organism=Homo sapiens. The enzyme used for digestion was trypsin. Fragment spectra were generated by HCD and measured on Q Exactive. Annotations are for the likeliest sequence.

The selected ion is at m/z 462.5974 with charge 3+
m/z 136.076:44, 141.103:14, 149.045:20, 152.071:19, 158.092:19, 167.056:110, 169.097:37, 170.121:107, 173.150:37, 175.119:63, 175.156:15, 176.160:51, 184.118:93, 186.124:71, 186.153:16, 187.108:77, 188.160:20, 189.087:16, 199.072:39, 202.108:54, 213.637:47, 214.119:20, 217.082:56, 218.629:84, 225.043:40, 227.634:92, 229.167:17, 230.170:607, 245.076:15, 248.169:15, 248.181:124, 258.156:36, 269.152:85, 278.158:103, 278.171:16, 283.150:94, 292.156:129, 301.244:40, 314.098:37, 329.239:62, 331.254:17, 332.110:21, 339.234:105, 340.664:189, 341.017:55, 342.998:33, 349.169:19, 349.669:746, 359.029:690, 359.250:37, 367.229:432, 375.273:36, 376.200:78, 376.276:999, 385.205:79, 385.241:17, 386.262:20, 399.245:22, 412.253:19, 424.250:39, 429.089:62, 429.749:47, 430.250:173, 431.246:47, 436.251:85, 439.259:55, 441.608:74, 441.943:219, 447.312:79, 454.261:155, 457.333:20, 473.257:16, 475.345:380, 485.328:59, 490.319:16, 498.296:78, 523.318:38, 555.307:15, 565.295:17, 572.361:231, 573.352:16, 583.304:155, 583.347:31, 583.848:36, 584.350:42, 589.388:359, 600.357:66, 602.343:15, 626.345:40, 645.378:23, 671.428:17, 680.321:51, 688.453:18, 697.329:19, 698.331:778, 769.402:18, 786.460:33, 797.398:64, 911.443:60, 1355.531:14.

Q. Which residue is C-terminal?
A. It is lysine (K).

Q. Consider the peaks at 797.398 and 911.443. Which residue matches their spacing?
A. The gap amounts to 114.045; the matching residue is asparagine (N) at residue mass 114.043.

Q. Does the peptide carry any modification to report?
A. Yes, the peptide bears a TMT 6/10/11-plex tag on the N-terminus and a TMT 6/10/11-plex tag on K8.

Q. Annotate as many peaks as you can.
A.
ion	m/z
y1	376.276
y2	475.345
y3	589.388
y4	688.453
b1	367.229
b1²⁺	184.118
b2	454.261
b2²⁺	227.634
b3	583.304
b3²⁺	292.156
b4	698.331
b4²⁺	349.669
b5	797.398
b6	911.443
y1-NH3	359.250
y2-H2O	457.333
y3-NH3	572.361
y4-NH3	671.428
y5-NH3	786.460
b2-H2O	436.251
b2-H2O²⁺	218.629
b3-H2O	565.295
b3-H2O²⁺	283.150
b4-H2O	680.321
b4-H2O²⁺	340.664
a1	339.234
a3	555.307
a5	769.402
int. VN-CO	186.124
int. SE-CO	189.087
int. SE-H2O	199.072
int. VN	214.119
int. SE	217.082
int. ED	245.076
int. SED-H2O	314.098
int. SED	332.110
whole tag	230.170

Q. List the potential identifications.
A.
  (+229.16)-HSEDVNVK(+229.16)	high

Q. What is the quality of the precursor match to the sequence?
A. The error is -0.9 ppm, given a calculated m/z of 462.5978.

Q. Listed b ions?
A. b1, b2, b3, b4, b5 and b6.

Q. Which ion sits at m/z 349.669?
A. That's b4²⁺ at m/z 349.669, in other words the first 4 residues (HSED), charge 2+.

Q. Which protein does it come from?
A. Monocarboxylate transporter 2 (SLC16A7, O60669), residues 456 to 463.